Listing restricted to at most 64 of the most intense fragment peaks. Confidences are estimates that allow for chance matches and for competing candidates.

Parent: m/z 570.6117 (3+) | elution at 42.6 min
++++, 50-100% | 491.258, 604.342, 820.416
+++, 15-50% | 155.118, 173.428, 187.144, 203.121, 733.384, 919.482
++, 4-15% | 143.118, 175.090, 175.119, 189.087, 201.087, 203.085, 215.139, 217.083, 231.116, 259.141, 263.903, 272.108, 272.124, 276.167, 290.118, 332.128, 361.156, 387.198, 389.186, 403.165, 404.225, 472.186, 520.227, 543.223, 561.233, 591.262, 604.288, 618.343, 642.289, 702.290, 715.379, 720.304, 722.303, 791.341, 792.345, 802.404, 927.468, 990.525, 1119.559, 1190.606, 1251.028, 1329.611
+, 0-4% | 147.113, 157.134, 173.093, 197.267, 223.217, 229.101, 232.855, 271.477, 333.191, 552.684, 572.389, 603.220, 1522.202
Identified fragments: 175.119 is y1, 276.167 is y2, 404.225 is y3, 491.258 is y4, 604.342 is y5, 733.384 is y6, 820.416 is y7, 919.482 is y8, 990.525 is y9, 1119.559 is y10, 1190.606 is y11, 389.186 is b4, 520.227 is b5, 591.262 is b6, 720.304 is b7, 791.341 is b8, 259.141 is y2-NH3, 387.198 is y3-NH3, 715.379 is y6-H2O, 802.404 is y7-H2O, 229.101 is b2-H2O, 702.290 is b7-H2O, 173.093 is internal AE-CO, 175.090 is internal AM-CO, 189.087 is internal SE-CO, 201.087 is internal AE, 203.085 is internal AM, 217.083 is internal SE, 272.124 is internal AEA, 290.118 is internal M[+15.9949]AA, 332.128 is internal MAE, 403.165 is internal AMAE
First choice: VM[+15.9949]AAMAEAVSEISQTR
Certainty: 50%
Other candidates: VMAAM[+15.9949]AEAVSEISQTR, probability 50%
The peaks do not settle the modification site.

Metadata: Digestion protease: trypsin. Run on Orbitrap Fusion, fragmented with HCD.